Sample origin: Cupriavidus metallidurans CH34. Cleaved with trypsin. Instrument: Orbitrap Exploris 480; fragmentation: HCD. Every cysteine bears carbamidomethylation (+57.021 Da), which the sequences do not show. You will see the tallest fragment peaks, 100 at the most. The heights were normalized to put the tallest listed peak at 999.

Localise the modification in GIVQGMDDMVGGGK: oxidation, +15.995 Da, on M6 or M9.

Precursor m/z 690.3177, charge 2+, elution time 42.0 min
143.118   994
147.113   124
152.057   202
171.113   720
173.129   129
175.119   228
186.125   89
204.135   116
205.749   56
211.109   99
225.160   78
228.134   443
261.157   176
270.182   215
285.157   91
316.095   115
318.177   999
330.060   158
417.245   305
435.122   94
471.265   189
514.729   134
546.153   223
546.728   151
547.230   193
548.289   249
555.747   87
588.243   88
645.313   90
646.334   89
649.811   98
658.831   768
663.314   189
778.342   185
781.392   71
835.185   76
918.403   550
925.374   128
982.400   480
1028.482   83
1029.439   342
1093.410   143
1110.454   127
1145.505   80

The site is M6, that is, GIVQGM(+15.99)DDMVGGGK. Take y6 at 548.289, y7 at 663.314 and y8 at 778.342: this evidence fits M6 and not M9.

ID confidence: 0.99
Assigned peaks:
* 318.177 = y4
* 143.118 = a2
* 171.113 = b2
* 918.403 = y10-64
* 982.400 = y10
* 228.134 = int VQ
* 417.245 = y5
* 548.289 = y6
* 270.182 = b3
* 547.230 = y11-18(2+) M+1
* 663.314 = y7
* 778.342 = y8
* 261.157 = y3
* 546.728 = y11-18(2+)
* 925.374 = y9
* 1110.454 = y11
* 147.113 = y1
* 204.135 = y2
* 285.157 = int VQG
* 645.313 = y7-18
* 186.125 = y2-18